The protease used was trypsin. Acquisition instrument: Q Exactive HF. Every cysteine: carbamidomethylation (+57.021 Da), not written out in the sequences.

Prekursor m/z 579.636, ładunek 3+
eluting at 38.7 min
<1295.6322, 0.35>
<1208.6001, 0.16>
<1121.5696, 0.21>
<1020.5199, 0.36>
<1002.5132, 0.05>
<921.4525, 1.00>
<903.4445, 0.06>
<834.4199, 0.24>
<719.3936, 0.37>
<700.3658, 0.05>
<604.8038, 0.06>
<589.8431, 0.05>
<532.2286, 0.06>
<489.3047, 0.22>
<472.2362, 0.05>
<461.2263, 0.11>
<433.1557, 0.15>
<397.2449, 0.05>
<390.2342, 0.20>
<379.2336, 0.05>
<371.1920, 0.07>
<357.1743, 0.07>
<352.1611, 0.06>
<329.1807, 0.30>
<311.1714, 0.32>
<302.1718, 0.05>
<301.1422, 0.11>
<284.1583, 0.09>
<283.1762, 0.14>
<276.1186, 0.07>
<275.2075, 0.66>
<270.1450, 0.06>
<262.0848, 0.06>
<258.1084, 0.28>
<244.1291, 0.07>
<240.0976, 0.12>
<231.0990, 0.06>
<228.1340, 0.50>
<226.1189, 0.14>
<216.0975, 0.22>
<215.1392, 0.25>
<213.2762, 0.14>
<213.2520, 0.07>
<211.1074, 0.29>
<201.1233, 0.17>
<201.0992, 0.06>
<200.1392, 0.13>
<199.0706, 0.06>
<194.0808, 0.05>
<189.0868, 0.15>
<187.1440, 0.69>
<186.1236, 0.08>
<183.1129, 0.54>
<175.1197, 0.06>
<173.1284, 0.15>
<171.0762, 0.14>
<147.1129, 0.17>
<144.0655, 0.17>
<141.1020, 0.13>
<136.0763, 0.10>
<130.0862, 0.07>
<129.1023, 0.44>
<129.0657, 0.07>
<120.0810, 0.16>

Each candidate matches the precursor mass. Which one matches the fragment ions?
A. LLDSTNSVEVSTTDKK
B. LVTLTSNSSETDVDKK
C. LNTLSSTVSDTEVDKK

LNTLSSTVSDTEVDKK, labeled C.

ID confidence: 99%
Labelled peaks: 147.1129 = y(1); 275.2075 = y(2); 390.2342 = y(3); 489.3047 = y(4); 719.3936 = y(6); 834.4199 = y(7); 921.4525 = y(8); 461.2263 = y(8)(2+); 1020.5199 = y(9); 1121.5696 = y(10); 1208.6001 = y(11); 604.8038 = y(11)(2+); 1295.6322 = y(12); 228.1340 = b(2); 329.1807 = b(3); 129.1023 = y(1)-H2O; 130.0862 = y(1)-NH3; 903.4445 = y(8)-H2O; 1002.5132 = y(9)-H2O; 211.1074 = b(2)-NH3; 311.1714 = b(3)-H2O; 200.1392 = a(2); 171.0762 = internal ST-H2O; 173.1284 = internal LS-CO; 183.1129 = internal LS-H2O; 187.1440 = internal TL-CO; 189.0868 = internal ST; 201.1233 = internal LS; 215.1392 = internal TL; 216.0975 = internal NT; 231.0990 = internal TE; 244.1291 = internal DK; 258.1084 = internal SST-H2O; 276.1186 = internal SST; 284.1583 = internal TLS-H2O; 302.1718 = internal TLS; 433.1557 = internal SDTE